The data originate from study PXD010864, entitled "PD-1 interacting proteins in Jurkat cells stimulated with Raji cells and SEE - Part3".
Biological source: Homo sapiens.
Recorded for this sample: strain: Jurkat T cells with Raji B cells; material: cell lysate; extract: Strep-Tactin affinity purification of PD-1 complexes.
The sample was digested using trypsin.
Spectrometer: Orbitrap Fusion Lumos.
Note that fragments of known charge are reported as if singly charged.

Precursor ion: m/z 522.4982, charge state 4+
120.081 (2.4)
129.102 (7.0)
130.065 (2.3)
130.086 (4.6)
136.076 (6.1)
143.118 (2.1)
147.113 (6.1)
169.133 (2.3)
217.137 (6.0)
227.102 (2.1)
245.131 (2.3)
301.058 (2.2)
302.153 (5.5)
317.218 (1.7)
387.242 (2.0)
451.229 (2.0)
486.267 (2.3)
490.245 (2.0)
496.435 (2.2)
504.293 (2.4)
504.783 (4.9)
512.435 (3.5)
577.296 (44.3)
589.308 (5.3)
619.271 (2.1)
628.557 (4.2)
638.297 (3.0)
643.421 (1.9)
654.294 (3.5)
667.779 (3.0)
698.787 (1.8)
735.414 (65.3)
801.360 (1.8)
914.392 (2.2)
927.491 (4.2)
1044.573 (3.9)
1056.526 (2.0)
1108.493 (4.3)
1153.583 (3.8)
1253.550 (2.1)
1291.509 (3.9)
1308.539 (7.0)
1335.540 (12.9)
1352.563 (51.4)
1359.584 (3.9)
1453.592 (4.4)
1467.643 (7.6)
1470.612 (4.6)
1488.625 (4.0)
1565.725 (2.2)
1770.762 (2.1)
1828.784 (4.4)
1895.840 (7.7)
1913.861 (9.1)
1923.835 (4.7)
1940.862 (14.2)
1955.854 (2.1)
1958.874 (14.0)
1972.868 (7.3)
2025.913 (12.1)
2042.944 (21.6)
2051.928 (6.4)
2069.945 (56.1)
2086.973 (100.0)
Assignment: KAGTQIENIDEDFRDGLK with a calcium ion in place of two protons (+37.947 Da); the site is not settled (90%)
Protein's organism: Homo sapiens
Observed mass: 2085.964 Da
Explained peaks:
m/z 120.081: b3-H2O^2+
m/z 129.102: y1-H2O
m/z 130.086: y1-NH3
m/z 147.113: y1
m/z 317.218: y3
m/z 486.267: b5
m/z 490.245: y8^2+
m/z 619.271: b11^2+
m/z 667.779: b12-H2O^2+
m/z 735.414: y6
m/z 801.360: y13^2+
m/z 914.392: b16^2+
m/z 1108.493: b10
m/z 1335.540: b12-NH3
m/z 1352.563: b12
m/z 1470.612: y12-H2O
m/z 1488.625: y12
m/z 1770.762: b15
m/z 1923.835: b17-NH3
m/z 1940.862: b17
m/z 1958.874: y17
m/z 2086.973: prec